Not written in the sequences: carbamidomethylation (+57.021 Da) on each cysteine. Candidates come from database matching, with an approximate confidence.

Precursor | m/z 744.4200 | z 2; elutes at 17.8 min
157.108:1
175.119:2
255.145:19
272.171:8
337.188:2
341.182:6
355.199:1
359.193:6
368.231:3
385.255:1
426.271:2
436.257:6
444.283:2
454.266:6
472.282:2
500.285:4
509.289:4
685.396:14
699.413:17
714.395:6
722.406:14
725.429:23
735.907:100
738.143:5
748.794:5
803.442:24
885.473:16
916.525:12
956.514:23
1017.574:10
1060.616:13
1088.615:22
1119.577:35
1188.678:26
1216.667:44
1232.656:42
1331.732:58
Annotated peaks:
- 157.108: y1-H2O
- 175.119: y1
- 255.145: y2-NH3
- 272.171: y2
- 500.285: b9-H2O(2+)
- 509.289: b9(2+)
- 685.396: y6
- 735.907: prec-NH3(2+)
- 803.442: b7
- 885.473: y8
- 916.525: b8
- 956.514: y9
- 1017.574: b9
- 1060.616: a10
- 1088.615: b10
- 1119.577: y10
- 1188.678: a11
- 1216.667: b11
- 1232.656: y11
- 1331.732: y12
Candidates:
1. RVIYAAELTAQPR, probability 99%
Monoisotopic mass: 1486.8256 Da
Intensity explained: 82%
Cleavages seen: 11 of 12
From protein: Elongation factor Tu, chloroplastic (PPAR00522_LOCUS3207, A0A6U0UDS7)
Precursor neutral mass: 1486.825 Da

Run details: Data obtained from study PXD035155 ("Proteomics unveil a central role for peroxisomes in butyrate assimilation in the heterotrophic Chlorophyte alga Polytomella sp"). The sample material stems from Polytomella sp. SAG 198.80. Recorded for this sample: strain: SAG 198.80; material: cells; medium: HBP medium with butyrate (1 gC/L); time: exponential growth phase. The proteins underwent trypsin digestion. Instrument of acquisition: Q Exactive HF.